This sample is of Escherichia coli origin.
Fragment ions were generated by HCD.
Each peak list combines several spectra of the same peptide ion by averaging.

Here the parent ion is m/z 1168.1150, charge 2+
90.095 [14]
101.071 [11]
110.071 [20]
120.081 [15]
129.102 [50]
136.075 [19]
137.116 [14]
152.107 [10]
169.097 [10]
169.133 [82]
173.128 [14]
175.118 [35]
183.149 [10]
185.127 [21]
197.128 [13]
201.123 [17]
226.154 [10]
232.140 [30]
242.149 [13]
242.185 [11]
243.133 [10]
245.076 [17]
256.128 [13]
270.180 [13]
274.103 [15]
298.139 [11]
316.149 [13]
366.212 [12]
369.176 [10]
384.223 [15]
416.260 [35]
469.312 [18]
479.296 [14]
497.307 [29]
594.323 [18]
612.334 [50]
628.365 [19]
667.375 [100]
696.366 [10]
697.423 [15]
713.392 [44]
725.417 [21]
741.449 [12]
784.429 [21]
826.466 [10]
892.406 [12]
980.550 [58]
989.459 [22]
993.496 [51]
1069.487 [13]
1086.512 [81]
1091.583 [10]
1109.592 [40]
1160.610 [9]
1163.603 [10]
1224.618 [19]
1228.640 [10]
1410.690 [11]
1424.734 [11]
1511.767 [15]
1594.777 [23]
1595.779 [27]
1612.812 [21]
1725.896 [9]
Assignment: IKLSGELPSPLNPPPGC[+57.0215]AFNAR
Estimated probability: 90%
Share of listed intensity explained: 21%; Source protein: Dipeptide transport ATP-binding protein DppF (dppF, P37313); Location: 277-298; Species: Escherichia coli; Order taken from the database: I1-K2, L3-E6, P8-S9, P10-N12, P15-A21
Interpreted peaks: 120.081 -> imm(F), 175.118 -> y(1), 242.185 -> b(2), 274.103 -> int. SGE, 628.365 -> b(6), 741.449 -> b(7), 892.406 -> y(8), 989.459 -> y(9), 1069.487 -> y(10)-NH3, 1086.512 -> y(10), 1410.690 -> y(13), 1594.777 -> y(15), 1595.779 -> y(15) iso1